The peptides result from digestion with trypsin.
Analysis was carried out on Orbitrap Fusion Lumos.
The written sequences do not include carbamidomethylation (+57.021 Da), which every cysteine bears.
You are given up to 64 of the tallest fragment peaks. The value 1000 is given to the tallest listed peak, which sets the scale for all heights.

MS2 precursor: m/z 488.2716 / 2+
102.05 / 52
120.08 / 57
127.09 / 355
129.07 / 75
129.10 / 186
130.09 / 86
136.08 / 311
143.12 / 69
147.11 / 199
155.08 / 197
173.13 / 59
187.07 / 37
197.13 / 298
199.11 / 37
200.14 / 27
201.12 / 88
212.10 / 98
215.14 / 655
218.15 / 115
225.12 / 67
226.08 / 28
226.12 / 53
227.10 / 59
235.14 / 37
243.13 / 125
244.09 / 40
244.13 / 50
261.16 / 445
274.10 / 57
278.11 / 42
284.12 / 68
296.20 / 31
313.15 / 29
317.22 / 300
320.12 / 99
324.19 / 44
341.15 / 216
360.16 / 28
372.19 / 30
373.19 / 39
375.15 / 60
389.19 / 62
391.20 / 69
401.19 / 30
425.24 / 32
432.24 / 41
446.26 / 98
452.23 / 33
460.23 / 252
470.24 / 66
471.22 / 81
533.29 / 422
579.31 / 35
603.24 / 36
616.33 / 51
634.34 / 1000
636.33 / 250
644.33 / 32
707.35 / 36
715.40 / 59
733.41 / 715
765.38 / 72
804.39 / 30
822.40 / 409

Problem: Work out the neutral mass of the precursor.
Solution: In daltons, 974.529, from (m/z − 1.00728) × 2.

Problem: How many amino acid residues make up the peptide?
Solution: 9 residues long.

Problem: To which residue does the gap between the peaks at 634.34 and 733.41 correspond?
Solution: The gap amounts to 99.07; the matching residue is valine (V) at residue mass 99.07.

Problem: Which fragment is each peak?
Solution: 147.11 = y1; 317.22 = y3; 446.26 = y4; 533.29 = y5; 634.34 = y6; 733.41 = y7; 243.13 = b2; 129.10 = y1-18; 130.09 = y1-17; 616.33 = y6-18; 715.40 = y7-18; 225.12 = b2-18; 324.19 = b3-18; 425.24 = b4-18; 102.05 = a1; 215.14 = a2; 173.13 = VT-28 internal; 187.07 = EG internal; 201.12 = VT internal; 274.10 = SEG internal; 375.15 = TSEG internal

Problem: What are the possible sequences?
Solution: {"EIVTSEGLK": "99%"}

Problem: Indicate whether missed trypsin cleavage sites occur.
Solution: There are none.

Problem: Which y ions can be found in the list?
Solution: y1, y3, y4, y5, y6 and y7.

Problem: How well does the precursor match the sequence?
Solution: Against the calculated m/z of 488.2715, the error is +0.2 ppm.

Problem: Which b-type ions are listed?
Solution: b2.